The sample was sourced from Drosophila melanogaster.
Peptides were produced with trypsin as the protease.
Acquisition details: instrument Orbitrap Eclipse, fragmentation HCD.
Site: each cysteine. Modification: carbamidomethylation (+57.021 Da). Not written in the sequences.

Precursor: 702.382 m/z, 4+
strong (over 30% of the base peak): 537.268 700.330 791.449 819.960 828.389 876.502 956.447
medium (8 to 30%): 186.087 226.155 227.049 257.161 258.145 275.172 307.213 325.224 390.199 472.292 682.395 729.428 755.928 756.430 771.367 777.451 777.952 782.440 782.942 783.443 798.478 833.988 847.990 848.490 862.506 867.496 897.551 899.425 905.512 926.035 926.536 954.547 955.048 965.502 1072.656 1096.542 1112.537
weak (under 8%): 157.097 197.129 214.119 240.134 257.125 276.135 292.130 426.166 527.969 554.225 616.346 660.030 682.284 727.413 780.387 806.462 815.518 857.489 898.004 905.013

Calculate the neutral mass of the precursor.
Computed: 2805.499 Da. Method: (m/z − 1.00728) × 4.

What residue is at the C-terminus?
Lysine, written K.

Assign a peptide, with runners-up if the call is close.
KPVFSGIQKHIAFGAIGVGAGAYFDQK
Estimated probability: 0.99
Other contenders: none

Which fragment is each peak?
275.172 y2; 390.199 y3; 537.268 y4; 700.330 y5; 771.367 y6; 828.389 y7; 899.425 y8; 956.447 y9; 1112.537 y11; 226.155 b2; 325.224 b3; 472.292 b4; 616.346 b6; 729.428 b7; 857.489 b8; 727.413 b13(2+); 755.928 b14(2+); 791.449 b15(2+); 527.969 b15(3+); 847.990 b16(2+); 876.502 b17(2+); 926.035 b18(2+); 954.547 b19(2+); 257.161 y2-H2O; 258.145 y2-NH3; 307.213 b3-H2O; 782.440 b15-H2O(2+); 782.942 b15-NH3(2+); 867.496 b17-H2O(2+); 157.097 int. GV; 186.087 int. GAG; 197.129 int. PV; 214.119 int. GVG; 257.125 int. GAGA; 276.135 int. AFG; 292.130 int. FSG; 426.166 int. YFD; 554.225 int. YFDQ; 756.430 b14(2+)+i; 783.443 b15-NH3(2+)+i; 848.490 b16(2+)+i; 926.536 b18(2+)+i; 955.048 b19(2+)+i
Further peaks fit a co-eluting peptide: TSLRGLAVVLMGKNTMMRK, 3+, precursor 702.73. Ions: 780.387 y6; 897.551 b9; 965.502 y8; 1096.542 y9